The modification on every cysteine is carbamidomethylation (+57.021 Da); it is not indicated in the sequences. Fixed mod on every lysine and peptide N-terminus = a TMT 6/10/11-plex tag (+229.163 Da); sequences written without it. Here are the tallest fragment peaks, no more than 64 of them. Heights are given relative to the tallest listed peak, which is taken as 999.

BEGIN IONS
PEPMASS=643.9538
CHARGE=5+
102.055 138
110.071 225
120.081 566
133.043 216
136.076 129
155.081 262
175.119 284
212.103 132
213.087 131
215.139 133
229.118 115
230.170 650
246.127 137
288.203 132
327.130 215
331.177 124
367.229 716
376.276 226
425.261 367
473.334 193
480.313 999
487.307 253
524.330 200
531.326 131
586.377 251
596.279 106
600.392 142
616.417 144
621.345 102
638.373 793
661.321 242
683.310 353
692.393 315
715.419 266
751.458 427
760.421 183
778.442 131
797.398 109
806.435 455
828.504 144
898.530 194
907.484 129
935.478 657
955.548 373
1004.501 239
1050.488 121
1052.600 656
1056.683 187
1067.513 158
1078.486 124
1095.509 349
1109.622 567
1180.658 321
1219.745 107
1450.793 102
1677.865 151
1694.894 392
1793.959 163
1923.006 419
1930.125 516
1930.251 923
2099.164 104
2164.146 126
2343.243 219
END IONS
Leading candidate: HLPDNECIEKVEIAGPGFINVHLR (confidence 99%)
Elemental formula: C138[13C]8H233N37[15N]2O40S | Theoretical neutral mass: 3214.7327 Da | Bonds covered: 20 of 23 | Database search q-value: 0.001 | Taxon: Homo sapiens | Neutral mass: 3214.733 Da
Fragment annotation:
102.055,immonium E
110.071,immonium H
120.081,immonium F
133.043,immonium C(cam)
155.081,internal-GP
175.119,y1
212.103,internal-GPG
213.087,internal-PD
229.118,internal-VE
230.170,intact tag
288.203,y2
327.130,internal-PDN
367.229,b1
425.261,y3
480.313,b2
487.307,internal-EK
524.330,y4
586.377,internal-EKV
600.392,internal-IEK
621.345,y5-NH3
638.373,y5
692.393,b4
715.419,internal-EKVE
751.458,y6
760.421,internal-CIEK
778.442,a5
806.435,b5
898.530,y7
907.484,a6
935.478,b6
955.548,y8
1052.600,y9
1067.513,a7
1078.486,b7-NH3
1095.509,b7
1109.622,y10
1180.658,y11
1677.865,b10-NH3
1694.894,b10
1793.959,b11
1923.006,b12
2164.146,b15

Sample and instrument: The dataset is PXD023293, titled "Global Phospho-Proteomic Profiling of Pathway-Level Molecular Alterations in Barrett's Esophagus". This one is from Homo sapiens. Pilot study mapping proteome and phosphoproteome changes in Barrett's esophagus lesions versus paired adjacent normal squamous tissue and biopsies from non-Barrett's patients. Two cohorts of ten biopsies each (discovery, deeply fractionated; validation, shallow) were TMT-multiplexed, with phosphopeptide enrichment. Sample details: material: esophageal biopsy; multiplexed: Barrett's esophagus, paired adjacent normal and non-Barrett's control biopsies. Enzyme used for proteolysis: trypsin. Instrument for these spectra: Q Exactive HF-X. The software merged each recognised isotope cluster into one peak at charge 1.